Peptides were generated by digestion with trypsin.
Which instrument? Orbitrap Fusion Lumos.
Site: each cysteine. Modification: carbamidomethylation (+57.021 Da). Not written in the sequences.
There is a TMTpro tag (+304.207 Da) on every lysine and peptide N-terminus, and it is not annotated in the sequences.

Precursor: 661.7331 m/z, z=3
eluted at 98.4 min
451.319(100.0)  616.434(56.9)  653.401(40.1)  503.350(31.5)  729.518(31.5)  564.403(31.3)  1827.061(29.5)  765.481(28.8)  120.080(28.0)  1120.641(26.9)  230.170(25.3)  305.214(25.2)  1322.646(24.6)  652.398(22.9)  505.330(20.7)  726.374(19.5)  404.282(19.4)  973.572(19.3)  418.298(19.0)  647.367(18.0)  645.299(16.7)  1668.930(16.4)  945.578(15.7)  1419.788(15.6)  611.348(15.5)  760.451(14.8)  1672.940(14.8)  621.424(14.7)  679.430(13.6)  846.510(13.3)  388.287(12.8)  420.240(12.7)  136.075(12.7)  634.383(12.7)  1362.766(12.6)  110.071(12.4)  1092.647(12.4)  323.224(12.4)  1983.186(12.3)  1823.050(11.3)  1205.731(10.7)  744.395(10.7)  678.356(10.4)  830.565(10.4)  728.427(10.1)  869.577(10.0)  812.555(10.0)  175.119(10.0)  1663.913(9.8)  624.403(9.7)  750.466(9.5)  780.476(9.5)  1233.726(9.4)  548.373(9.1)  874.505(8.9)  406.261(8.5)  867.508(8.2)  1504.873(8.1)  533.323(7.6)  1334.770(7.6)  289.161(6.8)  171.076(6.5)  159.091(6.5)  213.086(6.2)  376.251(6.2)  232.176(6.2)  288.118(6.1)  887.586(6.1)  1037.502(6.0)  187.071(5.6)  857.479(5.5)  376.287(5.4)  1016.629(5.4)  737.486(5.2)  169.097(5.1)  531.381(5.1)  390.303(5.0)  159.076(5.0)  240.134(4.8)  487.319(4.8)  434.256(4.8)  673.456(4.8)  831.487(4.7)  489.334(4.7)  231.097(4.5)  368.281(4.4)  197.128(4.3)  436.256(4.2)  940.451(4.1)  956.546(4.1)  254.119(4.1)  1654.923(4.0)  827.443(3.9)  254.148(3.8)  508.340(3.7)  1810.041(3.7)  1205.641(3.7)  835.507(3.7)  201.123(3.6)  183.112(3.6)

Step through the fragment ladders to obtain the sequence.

Precursor at m/z 661.7331 and 3+, hence neutral mass 1982.177 Da.

From the C-terminus, the y series, with water plus one proton (19.018) as its origin:
y1 451.319: +432.301 = K(+304.21)
y2 564.403: +113.084 = L/I
y3 621.424: +57.021 = G
y4 750.466: +129.042 = E
Spacing between the final y ion and MH+: 1232.72 = residues not identified by this step

b-ion series, N-terminus onward, starting at 1.007 (a proton):
b1 420.240: +419.233 = D with the terminal +304.21
b? 874.505: +454.265 = residues not identified by this step
b? 973.572: +99.067 = V
b? 1120.641: +147.069 = F
b? 1233.726: +113.085 = L/I
b? 1362.766: +129.040 = E
b? 1419.788: +57.022 = G
From the end of the b ladder to the whole peptide (MH+, less water): 545.39 = a mass that would fit K(+304.21) + L/I

Combined: D<gap 454.265>VFLEGLK. These steps give only the mass of each gap. Any L could be I.

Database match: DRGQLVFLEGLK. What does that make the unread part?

454.265: RGQL, 454.265 by calculation
Whole peptide: calculated 1982.181 Da, measured 1982.177.

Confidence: almost certain
Labelled peaks:
- 120.080: imm(F)
- 305.214: intact tag
- 420.240: b1
- 451.319: y1
- 564.403: y2
- 621.424: y3
- 744.395: b4-NH3
- 750.466: y4
- 846.510: a5
- 857.479: b5-NH3
- 874.505: b5
- 945.578: a6
- 956.546: b6-NH3
- 973.572: b6
- 1092.647: a7
- 1120.641: b7
- 1205.731: a8
- 1233.726: b8
- 1334.770: a9
- 1362.766: b9
- 1419.788: b10
- 1983.186: parent